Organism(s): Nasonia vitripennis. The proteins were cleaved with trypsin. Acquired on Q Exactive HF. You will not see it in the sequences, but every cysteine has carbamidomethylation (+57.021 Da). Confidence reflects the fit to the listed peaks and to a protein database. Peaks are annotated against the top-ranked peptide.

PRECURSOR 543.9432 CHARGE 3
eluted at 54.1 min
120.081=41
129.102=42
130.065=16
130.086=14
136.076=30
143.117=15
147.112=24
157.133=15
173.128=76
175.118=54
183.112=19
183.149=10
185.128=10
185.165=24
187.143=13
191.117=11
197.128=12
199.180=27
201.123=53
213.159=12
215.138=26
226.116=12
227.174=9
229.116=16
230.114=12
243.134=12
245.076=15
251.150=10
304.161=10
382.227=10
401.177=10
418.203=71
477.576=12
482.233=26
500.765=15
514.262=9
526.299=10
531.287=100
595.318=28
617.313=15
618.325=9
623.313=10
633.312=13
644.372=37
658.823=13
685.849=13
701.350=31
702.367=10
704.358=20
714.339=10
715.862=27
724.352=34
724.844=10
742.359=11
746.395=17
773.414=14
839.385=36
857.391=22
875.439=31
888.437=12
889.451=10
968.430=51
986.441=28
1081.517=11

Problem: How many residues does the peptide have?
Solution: 13 residues long.

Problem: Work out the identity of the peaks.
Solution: 175.118 -> y1; 199.180 -> int(LI-CO); 201.123 -> a2; 215.138 -> int(LE-CO); 227.174 -> int(LI); 229.116 -> b2; 243.134 -> int(LE); 245.076 -> int(ED); 304.161 -> y2; 401.177 -> y3-NH3; 418.203 -> y3; 482.233 -> b4-H2O; 514.262 -> y4-NH3; 531.287 -> y4; 595.318 -> b5-H2O; 644.372 -> y5; 701.350 -> y11(2+); 724.352 -> b6-H2O; 773.414 -> y6; 839.385 -> b7-H2O; 857.391 -> b7; 888.437 -> y7; 968.430 -> b8-H2O; 986.441 -> b8; 1081.517 -> b9-H2O

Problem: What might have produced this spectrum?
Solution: EVDRLEDELINER (99%)

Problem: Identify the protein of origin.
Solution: Tropomyosin (A0A7M7TD34), residues 440 to 452 (other genes whose proteins hold it: 8).

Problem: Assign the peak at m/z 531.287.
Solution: m/z 531.287 corresponds to y4, i.e. the last 4 residues (INER), charge 1+.